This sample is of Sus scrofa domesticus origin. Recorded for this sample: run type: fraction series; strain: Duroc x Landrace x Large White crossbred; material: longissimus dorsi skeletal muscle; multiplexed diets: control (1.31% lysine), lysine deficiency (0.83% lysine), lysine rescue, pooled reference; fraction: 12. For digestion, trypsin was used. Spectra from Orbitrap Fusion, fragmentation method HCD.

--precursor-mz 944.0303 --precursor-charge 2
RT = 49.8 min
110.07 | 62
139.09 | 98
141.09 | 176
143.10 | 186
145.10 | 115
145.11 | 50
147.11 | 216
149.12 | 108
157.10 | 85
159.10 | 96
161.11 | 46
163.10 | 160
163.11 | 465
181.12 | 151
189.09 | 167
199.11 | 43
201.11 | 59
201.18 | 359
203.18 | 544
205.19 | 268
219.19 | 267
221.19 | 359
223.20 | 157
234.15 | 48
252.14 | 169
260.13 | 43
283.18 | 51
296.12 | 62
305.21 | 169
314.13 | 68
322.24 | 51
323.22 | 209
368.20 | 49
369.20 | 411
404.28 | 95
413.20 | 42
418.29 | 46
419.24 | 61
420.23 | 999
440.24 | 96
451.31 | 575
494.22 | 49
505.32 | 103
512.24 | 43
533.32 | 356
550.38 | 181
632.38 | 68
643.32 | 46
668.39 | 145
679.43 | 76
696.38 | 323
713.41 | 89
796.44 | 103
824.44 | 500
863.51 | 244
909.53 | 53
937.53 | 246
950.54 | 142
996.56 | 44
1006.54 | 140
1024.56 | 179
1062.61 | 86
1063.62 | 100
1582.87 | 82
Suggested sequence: (+304.21)-DLYQLSPSEVK(+304.21) (prob. 99%)
Modified residues: an iTRAQ 8-plex tag on the N-terminus and an iTRAQ 8-plex tag on K11 | Monoisotopic mass: 1886.0611 Da | Intensity explained: 43% | Bonds covered: 9 of 10 | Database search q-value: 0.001 | Neutral mass: 1886.046 Da
Peak identities:
| m/z | ion |
|---|---|
| 296.12 | internal PSE-18 |
| 314.13 | internal PSE |
| 413.20 | internal PSEV |
| 420.23 | b1 |
| 451.31 | y1 |
| 505.32 | a2 |
| 533.32 | b2 |
| 550.38 | y2 |
| 668.39 | a3 |
| 679.43 | y3 |
| 696.38 | b3 |
| 796.44 | a4 |
| 824.44 | b4 |
| 863.51 | y5 |
| 909.53 | a5 |
| 937.53 | b5 |
| 950.54 | y6 |
| 996.56 | a6 |
| 1006.54 | b6-18 |
| 1024.56 | b6 |
| 1063.62 | y7 |